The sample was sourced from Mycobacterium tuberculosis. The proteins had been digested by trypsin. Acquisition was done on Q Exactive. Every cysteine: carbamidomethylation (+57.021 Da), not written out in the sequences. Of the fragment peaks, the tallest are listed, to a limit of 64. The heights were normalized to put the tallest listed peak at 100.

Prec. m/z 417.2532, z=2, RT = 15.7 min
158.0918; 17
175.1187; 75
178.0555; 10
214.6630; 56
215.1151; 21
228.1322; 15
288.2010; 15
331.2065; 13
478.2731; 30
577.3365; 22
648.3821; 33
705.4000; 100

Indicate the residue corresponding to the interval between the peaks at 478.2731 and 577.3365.
That is a gap of 99.0634, so it matches valine (V) (residue mass 99.0684).

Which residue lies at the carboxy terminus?
That is arginine (R).

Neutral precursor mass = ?
Subtract 1.00728 from the m/z and multiply the result by 2: 832.492 Da.

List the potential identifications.
* KGAVFVGR [secure, 99%]

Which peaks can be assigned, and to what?
  175.1187 y(1)
  331.2065 y(3)
  478.2731 y(4)
  577.3365 y(5)
  648.3821 y(6)
  705.4000 y(7)
  158.0918 y(1)-NH3
  215.1151 y(2)-NH3
  228.1322 internal GAV

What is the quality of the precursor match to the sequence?
Referenced to the computed m/z of 417.2532, the error is -0.1 ppm.

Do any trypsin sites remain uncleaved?
Number missed: 1, directly after K1.

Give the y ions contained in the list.
y1, y3, y4, y5, y6 and y7.